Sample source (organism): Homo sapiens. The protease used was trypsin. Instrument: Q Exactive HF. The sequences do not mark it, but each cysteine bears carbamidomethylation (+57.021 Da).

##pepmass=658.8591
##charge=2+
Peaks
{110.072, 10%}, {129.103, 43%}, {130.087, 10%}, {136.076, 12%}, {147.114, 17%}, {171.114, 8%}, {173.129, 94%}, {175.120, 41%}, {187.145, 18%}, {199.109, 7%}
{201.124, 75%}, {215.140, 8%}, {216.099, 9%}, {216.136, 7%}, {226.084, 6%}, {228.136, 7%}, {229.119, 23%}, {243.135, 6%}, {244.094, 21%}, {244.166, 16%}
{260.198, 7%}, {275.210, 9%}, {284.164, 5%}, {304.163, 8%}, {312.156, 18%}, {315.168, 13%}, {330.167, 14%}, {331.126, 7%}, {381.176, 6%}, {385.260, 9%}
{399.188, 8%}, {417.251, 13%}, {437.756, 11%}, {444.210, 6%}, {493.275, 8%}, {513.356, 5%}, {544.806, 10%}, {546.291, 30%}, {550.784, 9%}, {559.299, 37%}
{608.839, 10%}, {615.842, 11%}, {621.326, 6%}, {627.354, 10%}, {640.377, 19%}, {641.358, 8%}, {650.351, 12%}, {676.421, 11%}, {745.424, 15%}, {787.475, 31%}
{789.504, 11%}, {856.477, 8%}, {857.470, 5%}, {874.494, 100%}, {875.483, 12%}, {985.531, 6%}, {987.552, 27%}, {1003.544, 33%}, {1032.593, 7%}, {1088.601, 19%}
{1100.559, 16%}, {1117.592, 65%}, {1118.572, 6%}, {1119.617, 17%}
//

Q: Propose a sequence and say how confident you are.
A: DLTLEENQVKK
P(correct): 0.99

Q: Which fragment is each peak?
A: [(129.103, "y1-H2O"), (130.087, "y1-NH3"), (147.114, "y1"), (201.124, "a2"), (229.119, "b2"), (275.210, "y2"), (312.156, "b3-H2O"), (330.167, "b3"), (544.806, "y9²⁺"), (650.351, "parent-NH3²⁺"), (745.424, "y6"), (987.552, "y8"), (1088.601, "y9")]

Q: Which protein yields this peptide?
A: Structural maintenance of chromosomes protein 1A (SMC1A, Q14683), residues 364 to 374.

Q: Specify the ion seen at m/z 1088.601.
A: It is y9 at m/z 1088.601: the last 9 residues (TLEENQVKK), charge 1+.

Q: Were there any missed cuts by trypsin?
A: 1 found, after K10.